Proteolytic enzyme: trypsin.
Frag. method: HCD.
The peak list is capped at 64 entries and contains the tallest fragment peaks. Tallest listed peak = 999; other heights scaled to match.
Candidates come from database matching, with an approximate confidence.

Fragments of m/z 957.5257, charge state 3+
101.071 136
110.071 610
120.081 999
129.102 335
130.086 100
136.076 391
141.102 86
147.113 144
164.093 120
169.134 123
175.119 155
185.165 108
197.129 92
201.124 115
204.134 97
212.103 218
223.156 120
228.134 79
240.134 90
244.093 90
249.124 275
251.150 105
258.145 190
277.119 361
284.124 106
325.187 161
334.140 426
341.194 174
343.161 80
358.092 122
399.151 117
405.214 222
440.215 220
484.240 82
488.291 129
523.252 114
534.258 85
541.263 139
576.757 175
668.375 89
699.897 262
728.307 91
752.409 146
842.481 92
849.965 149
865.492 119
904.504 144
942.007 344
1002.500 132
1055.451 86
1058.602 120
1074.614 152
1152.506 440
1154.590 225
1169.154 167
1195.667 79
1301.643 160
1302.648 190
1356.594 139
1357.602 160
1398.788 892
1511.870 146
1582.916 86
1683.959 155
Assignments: 147.113 = y1 +K | 204.134 = y2 +G | 341.194 = y3 +H | 668.375 = y6 +DLV | 904.504 = y8 +HV | 1074.614 = y10 +GL | 1398.788 = y13 +PVQ | 699.897 = y13++ | 1511.870 = y14 +L | 1582.916 = y15 +A | 1683.959 = y16 +T | 842.481 = y16++ | 1169.154 = y22++ | 277.119 = b2 +FE | 334.140 = b3 +G | 534.258 = b5 +VT | 129.102 = y1-H2O | 130.086 = y1-NH3 | 249.124 = a2 | 169.134 = internal-PV-CO | 197.129 = internal-PV | 201.124 = internal-VT | 212.103 = internal-PN | 223.156 = internal-LH-CO | 228.134 = internal-NL | 240.134 = internal-GVT-H2O | 251.150 = internal-LH | 258.145 = internal-GVT | 325.187 = internal-PNL | 343.161 = internal-NLD | 440.215 = internal-PNLD | 541.263 = internal-PNLDT | 101.071 = immonium Q | 110.071 = immonium H | 120.081 = immonium F
Top candidate: FEGVTPNLDTITALPVQGLHVDLVHGK [90%]
Chemical formula: C130H208N34O39; Precursor error: +7.5 ppm; Cleavages seen: 13 of 26; Neutral mass: 2869.555 Da; Cleavage: one end was not made by the enzyme